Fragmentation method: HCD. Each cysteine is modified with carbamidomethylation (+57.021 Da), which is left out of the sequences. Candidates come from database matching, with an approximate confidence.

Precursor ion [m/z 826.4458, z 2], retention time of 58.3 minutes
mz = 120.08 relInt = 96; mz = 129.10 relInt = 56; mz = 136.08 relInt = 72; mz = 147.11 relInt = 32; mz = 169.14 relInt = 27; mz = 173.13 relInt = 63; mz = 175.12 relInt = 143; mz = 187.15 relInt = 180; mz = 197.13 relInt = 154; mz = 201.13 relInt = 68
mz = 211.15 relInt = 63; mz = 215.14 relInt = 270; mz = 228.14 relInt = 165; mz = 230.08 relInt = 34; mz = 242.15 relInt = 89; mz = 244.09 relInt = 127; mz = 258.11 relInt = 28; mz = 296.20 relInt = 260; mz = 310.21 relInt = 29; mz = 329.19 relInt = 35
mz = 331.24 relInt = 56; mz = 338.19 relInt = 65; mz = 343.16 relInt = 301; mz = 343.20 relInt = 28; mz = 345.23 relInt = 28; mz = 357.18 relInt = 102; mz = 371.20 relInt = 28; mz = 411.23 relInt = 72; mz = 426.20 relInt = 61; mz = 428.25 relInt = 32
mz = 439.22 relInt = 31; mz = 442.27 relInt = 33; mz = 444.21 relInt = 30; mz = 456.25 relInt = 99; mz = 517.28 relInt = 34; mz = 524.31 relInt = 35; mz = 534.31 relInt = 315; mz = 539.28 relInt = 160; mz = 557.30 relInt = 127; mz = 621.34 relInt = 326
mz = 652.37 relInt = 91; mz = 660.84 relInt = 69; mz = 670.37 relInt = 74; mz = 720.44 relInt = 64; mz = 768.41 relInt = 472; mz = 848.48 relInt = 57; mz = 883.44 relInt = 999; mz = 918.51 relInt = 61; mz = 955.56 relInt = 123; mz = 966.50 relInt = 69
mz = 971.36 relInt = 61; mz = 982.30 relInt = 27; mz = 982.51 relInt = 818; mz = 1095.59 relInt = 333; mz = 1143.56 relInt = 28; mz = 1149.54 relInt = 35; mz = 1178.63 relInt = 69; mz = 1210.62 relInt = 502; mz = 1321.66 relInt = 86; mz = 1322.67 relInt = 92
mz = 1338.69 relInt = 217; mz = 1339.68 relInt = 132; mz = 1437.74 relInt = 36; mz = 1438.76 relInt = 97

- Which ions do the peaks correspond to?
  - 175.12: y1 +R
- 338.19: y2 +Y
- 534.31: y4 +PV
- 621.34: y5 +S
- 768.41: y6 +F
- 883.44: y7 +D
- 982.51: y8 +V
- 1095.59: y9 +L
- 1210.62: y10 +D
- 1338.69: y11 +Q
- 1437.74: y12 +V
- 215.14: b2 +LT
- 442.27: b4 +VQ
- 557.30: b5 +D
- 517.28: y4-NH3
- 1321.66: y11-NH3
- 660.84: y11-H2O++
- 197.13: b2-H2O
- 296.20: b3-H2O
- 539.28: b5-H2O
- 652.37: b6-H2O
- 187.15: a2
- 173.13: TV-CO internal
- 201.13: TV internal
- 228.14: VQ internal
- 244.09: QD internal
- 329.19: TVQ internal
- 343.16: VQD internal
- 357.18: QDL internal
- 444.21: TVQD internal
- 456.25: VQDL internal
- 120.08: immonium F
- 136.08: immonium Y
- 1322.67: y11-NH3 iso1

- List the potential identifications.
  1) LTVQDLVDFSPVYR: near certain

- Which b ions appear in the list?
  b2, b4 and b5.

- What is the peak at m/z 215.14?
  m/z 215.14 represents b2, namely the first 2 residues (LT), charge 1+.